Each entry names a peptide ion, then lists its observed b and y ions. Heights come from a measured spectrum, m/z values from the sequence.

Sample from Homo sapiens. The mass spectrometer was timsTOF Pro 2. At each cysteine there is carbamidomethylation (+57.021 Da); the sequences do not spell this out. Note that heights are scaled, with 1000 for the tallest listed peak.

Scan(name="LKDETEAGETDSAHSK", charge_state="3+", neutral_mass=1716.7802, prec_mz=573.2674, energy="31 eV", mz_values=[371.204, 373.177, 501.728, 529.273, 616.773, 644.300, 716.346, 745.348, 787.383, 844.405, 874.390, 931.412, 1002.449], intensity_values=[394, 992, 1000, 680, 688, 475, 426, 680, 705, 197, 426, 492, 402], annotation=["y(3)", "y(7) 2+", "y(10) 2+", "y(5)", "y(12) 2+", "y(6)", "b(6)", "y(7)", "b(7)", "b(8)", "y(8)", "y(9)", "y(10)"])

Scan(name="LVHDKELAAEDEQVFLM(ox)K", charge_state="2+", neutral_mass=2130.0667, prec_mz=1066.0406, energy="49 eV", mz_values=[465.246, 554.301, 906.504, 910.470, 1221.611, 1409.698, 1538.741, 1577.781], intensity_values=[585, 1000, 297, 406, 432, 496, 297, 559], annotation=["b(4)", "y(4)", "b(8)", "y(7)", "b(11)", "y(12)", "y(13)", "b(14)"])

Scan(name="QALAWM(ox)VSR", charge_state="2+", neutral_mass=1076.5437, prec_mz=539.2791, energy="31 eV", mz_values=[361.219, 508.255, 570.303, 694.334, 765.371, 878.455, 949.492], intensity_values=[282, 741, 412, 741, 706, 529, 1000], annotation=["y(3)", "y(4)", "b(5)", "y(5)", "y(6)", "y(7)", "y(8)"])

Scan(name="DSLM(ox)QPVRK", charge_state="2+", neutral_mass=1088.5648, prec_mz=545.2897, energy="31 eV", mz_values=[303.214, 316.150, 463.186, 499.335, 627.394, 774.429, 887.513, 943.467], intensity_values=[837, 641, 1000, 783, 402, 707, 587, 576], annotation=["y(2)", "b(3)", "b(4)", "y(4)", "y(5)", "y(6)", "y(7)", "b(8)"])

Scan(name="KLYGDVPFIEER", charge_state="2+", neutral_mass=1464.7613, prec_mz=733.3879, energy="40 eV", mz_values=[242.186, 304.162, 405.250, 433.204, 546.288, 577.298, 676.366, 773.419, 790.409, 889.478, 1004.505, 1033.572, 1061.526, 1224.589, 1291.657, 1337.674], intensity_values=[206, 1000, 607, 664, 486, 533, 645, 84, 935, 439, 458, 196, 869, 598, 505, 701], annotation=["b(2)", "y(2)", "b(3)", "y(3)", "y(4)", "b(5)", "b(6)", "b(7)", "y(6)", "y(7)", "y(8)", "b(9)", "y(9)", "y(10)", "b(11)", "y(11)"])

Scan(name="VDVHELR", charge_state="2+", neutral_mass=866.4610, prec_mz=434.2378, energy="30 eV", mz_values=[288.203, 417.246, 451.230, 554.305, 653.373, 768.400], intensity_values=[335, 533, 222, 377, 1000, 635], annotation=["y(2)", "y(3)", "b(4)", "y(4)", "y(5)", "y(6)"])